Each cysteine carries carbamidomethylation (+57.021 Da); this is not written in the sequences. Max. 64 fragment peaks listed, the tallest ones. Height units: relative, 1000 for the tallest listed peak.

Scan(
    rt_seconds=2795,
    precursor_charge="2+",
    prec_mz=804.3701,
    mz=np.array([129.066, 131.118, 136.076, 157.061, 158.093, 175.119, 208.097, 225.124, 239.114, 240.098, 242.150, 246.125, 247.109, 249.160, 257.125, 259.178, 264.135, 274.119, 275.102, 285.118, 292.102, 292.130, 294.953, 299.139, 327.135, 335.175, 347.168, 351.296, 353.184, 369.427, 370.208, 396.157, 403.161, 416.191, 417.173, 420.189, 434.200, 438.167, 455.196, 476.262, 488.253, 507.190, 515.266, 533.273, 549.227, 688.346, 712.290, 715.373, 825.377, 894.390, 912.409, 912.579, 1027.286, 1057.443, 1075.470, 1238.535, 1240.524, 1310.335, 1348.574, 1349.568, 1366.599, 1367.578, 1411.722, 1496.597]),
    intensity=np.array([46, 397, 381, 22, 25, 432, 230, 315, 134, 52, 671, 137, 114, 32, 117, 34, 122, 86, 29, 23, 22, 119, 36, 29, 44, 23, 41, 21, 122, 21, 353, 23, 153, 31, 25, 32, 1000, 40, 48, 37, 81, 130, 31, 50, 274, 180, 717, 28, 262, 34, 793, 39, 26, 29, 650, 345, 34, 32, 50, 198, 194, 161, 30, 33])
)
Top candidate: LQQYYSIYDSGDR (near certain)
PTMs: none
Molecular formula: C71H102N18O25
Calculated mass: 1606.7264 Da
Intensity explained: 75%
Species: Homo sapiens
Measured neutral mass: 1606.726 Da
Peak labels: imm Y 136.076, y1-NH3 158.093, y1 175.119, b2-NH3 225.124, b2 242.150, int QQ 257.125, int QY-CO 264.135, int QY 292.130, int YY-CO 299.139, int YY 327.135, y3 347.168, b3-NH3 353.184, b3 370.208, y4-H2O 416.191, y4-NH3 417.173, int QQY 420.189, y4 434.200, int QYY 455.196, b4-H2O 515.266, b4 533.273, y5 549.227, y6 712.290, y7 825.377, y8-H2O 894.390, y8 912.409, y9 1075.470, y10 1238.535, y11-H2O 1348.574, y11-NH3 1349.568, y11 1366.599

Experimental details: The sample was sourced from Homo sapiens. Frag. method: HCD.